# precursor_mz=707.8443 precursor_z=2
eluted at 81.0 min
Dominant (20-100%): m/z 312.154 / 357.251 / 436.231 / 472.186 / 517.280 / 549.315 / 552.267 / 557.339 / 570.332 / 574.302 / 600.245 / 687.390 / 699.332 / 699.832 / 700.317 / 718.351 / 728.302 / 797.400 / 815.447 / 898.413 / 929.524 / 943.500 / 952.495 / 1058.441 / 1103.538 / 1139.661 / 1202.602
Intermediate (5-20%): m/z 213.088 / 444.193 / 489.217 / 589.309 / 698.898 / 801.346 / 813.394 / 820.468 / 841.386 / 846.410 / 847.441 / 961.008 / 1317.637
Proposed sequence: PDVC[Carbamidomethyl]QQLGC[Carbamidomethyl]PLK
Est. probability: 0.99
Formula: C59H99N17O19S2 | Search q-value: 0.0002 | Measured neutral mass: 1413.674 Da | Peptide ends: one end was not made by the enzyme | Stretches of unproven order: P10-K12
Ions assigned: 574.30: y5+; 815.45: y7+; 1103.54: y9+; 687.39: y6+; 600.25: b5+; 943.50: y8+; 728.30: b6+; 357.25: y3+; 699.83: p-NH3++ iso1; 699.33: p-NH3++; 1058.44: b9+; 552.27: y9++; 1202.60: y10+; 472.19: b4+; 898.41: b8+; 312.15: b3+; 517.28: y4+; 213.09: b2+; 813.39: a7+; 1317.64: y11+; 444.19: a4+; 841.39: b7+

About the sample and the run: Organism: Adineta vaga. The proteins were cleaved with trypsin. Analysis was carried out on timsTOF Pro.